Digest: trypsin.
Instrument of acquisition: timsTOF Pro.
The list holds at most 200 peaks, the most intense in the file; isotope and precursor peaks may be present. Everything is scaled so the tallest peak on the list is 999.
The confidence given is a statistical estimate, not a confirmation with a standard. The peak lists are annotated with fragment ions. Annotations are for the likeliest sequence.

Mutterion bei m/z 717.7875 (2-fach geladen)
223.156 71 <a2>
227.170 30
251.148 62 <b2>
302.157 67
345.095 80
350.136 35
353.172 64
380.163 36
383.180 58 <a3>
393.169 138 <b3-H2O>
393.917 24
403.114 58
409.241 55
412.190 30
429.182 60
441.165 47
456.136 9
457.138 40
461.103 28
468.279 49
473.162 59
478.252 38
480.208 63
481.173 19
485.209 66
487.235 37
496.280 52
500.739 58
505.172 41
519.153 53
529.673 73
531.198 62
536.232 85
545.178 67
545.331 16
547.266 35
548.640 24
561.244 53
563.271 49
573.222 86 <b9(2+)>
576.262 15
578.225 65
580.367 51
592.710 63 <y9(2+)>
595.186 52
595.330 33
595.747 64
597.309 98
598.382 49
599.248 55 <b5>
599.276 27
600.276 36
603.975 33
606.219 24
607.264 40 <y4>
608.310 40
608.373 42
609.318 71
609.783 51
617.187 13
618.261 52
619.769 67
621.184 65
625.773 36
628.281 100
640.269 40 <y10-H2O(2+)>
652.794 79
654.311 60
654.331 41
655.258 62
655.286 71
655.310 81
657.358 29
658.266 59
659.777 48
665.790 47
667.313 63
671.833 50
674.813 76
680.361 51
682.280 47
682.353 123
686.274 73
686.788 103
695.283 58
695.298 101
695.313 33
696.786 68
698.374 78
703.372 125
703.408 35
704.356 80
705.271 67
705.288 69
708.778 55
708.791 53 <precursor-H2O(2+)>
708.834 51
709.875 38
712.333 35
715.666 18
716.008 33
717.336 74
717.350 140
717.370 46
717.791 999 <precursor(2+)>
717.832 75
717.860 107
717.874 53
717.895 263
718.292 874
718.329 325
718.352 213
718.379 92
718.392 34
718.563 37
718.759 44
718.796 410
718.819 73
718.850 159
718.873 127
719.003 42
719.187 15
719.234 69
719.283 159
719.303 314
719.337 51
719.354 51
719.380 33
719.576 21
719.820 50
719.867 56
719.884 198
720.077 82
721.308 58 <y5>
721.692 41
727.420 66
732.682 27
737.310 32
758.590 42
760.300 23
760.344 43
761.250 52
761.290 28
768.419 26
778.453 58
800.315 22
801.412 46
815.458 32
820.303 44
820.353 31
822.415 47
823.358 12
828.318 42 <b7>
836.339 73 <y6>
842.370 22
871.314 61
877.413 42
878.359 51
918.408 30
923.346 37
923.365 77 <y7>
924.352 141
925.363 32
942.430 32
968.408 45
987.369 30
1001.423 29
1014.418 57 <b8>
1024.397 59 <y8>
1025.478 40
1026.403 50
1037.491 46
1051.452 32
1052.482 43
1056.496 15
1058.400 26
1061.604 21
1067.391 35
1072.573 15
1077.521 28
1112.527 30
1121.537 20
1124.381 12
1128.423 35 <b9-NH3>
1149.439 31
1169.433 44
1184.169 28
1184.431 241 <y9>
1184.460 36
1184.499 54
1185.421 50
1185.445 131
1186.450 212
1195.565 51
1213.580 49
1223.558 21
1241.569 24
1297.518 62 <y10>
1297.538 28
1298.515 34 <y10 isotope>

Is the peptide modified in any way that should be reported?
Yes, as follows: carbamidomethylation on C3.

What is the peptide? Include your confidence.
HIC[Carbamidomethyl]TSDNWMDR, near certain

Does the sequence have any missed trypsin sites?
There are none.